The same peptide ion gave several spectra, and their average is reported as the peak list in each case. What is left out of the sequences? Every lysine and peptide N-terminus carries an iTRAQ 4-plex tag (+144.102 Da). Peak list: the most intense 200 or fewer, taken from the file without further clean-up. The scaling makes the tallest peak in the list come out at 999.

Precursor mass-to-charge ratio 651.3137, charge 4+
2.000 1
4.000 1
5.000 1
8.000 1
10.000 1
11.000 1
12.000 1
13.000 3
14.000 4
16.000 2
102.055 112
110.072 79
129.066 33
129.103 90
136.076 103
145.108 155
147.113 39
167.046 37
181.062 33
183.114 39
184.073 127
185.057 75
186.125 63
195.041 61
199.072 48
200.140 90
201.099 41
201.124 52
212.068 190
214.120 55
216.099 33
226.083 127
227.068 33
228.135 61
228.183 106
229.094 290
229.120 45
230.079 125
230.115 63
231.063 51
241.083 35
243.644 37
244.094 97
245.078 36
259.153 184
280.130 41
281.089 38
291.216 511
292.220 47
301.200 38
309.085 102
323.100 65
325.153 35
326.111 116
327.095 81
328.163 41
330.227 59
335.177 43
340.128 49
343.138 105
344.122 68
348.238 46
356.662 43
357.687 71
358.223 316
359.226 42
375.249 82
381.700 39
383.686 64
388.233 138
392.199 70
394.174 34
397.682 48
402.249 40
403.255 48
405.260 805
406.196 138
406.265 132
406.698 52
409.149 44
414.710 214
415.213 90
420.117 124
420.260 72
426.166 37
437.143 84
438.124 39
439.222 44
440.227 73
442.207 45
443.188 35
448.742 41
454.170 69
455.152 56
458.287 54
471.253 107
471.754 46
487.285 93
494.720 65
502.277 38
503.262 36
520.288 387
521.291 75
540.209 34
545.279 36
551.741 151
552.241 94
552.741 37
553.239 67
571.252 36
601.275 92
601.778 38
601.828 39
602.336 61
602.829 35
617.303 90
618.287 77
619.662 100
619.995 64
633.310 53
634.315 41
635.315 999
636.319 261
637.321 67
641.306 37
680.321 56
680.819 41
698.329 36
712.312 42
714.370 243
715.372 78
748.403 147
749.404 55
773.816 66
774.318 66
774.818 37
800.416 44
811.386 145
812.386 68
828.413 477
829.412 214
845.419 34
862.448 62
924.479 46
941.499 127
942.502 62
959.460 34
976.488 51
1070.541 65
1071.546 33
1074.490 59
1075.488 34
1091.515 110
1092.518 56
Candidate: NVQNNNIENNNVDNNIDDNK, probability 99%
Calculated monoisotopic mass: 2601.2259 Da
Cleavages seen: 14 of 19
Order not fixed by the main ion series: Q3-N5, N9-V12
Explained peaks: 102.055 = Imm-E, 145.108 = tag ion, 186.125 = internal NV-28, 200.140 = internal VQ-28, 201.099 = internal NN-28, 201.124 = internal ID-28, 214.120 = internal NV, 216.099 = internal EN-28, 226.083 = internal EN-18, 228.135 = internal VQ, 229.094 = internal NN, 229.120 = internal ID, 230.079 = internal DN, 231.063 = internal DD, 244.094 = internal EN, 259.153 = b1, 291.216 = y1, 292.220 = y1 isotope, 328.163 = internal NNV, 330.227 = a2, 343.138 = internal NNN, 344.122 = internal DNN, 358.223 = b2, 359.226 = b2 isotope, 388.233 = y2-17, 405.260 = y2, 406.265 = y2 isotope, 442.207 = internal NNNV, 443.188 = internal NNVD, 458.287 = a3, 502.277 = y3-18, 503.262 = y3-17, 520.288 = y3, 521.291 = y3 isotope, 617.303 = y4-18, 618.287 = y4-17, 635.315 = y4, 636.319 = y4 isotope, 637.321 = y4 2nd isotope, 714.370 = b5, 715.372 = b5 isotope, 748.403 = y5, 749.404 = y5 isotope, 800.416 = a6, 811.386 = b6-17, 812.386 = b6-17 isotope, 828.413 = b6, 829.412 = b6 isotope, 845.419 = y6-17, 862.448 = y6, 924.479 = b7-17, 941.499 = b7, 942.502 = b7 isotope, 959.460 = y7-17, 976.488 = y7, 1070.541 = b8, 1071.546 = b8 isotope, 1074.490 = y8-17, 1075.488 = y8-17 isotope, 1091.515 = y8, 1092.518 = y8 isotope

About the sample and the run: Sample: Plasmodium falciparum. Fragmentation method: HCD.